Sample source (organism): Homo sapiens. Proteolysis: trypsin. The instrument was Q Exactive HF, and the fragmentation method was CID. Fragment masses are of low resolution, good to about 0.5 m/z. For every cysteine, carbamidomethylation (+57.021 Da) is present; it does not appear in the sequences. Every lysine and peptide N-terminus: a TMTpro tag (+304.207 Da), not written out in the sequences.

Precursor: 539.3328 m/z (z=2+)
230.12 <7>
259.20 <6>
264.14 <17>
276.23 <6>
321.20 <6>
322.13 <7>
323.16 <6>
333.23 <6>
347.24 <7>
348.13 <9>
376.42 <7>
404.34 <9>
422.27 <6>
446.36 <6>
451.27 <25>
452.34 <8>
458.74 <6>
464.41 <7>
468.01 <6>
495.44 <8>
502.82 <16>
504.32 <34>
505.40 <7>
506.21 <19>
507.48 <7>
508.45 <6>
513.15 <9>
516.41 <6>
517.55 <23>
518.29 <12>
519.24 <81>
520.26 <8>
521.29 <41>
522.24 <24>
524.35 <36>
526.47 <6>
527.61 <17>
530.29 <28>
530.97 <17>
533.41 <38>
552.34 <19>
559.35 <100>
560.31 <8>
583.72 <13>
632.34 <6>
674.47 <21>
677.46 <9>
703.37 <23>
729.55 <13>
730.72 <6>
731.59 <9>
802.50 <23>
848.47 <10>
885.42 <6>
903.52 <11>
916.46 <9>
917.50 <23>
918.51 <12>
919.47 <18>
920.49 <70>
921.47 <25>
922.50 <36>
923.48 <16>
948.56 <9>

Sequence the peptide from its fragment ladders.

Since the precursor at m/z 539.3328 has charge 2+, its neutral mass is 1076.651 Da.

Here is the y series, read from the C-terminus and starting from water plus a proton (19.018):
y2 276.23: +257.21 = a gap that fits A + W, or C(+57.02) + P, or E + Q, or R + T (order open)
y4 446.36: +170.13 = a gap that fits A + V, or G + L/I (order open)
y5 559.35: +112.99 = L/I
y6 674.47: +115.12 = D
From the final y ion to the full peptide (MH+): 403.19 = V with the terminal +304.21

Reading the b ions from the N-terminus, with a proton (1.007) as the start:
b1 404.34: +403.33 = V with the terminal +304.21
b2 519.24: +114.90 = D
b3 632.34: +113.10 = L/I
b4 703.37: +71.03 = A
b5 802.50: +99.13 = V
b6 903.52: +101.02 = T
Interval from the last b ion to the full peptide (MH+ less H2O): 156.13 = R

The matched sequence, VDLAVTR, has a theoretical mass of 1076.651 Da. The mass differences alone cannot distinguish L from I.

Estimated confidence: secure
What each peak is:
y2: 276.23
y4: 446.36
y5: 559.35
y6: 674.47
b1: 404.34
b2: 519.24
b3: 632.34
b4: 703.37
b5: 802.50
b6: 903.52
y2-17: 259.20
b6-18: 885.42
a1: 376.42
precursor-18(2+): 530.29
b2 iso1: 520.26
y5 iso1: 560.31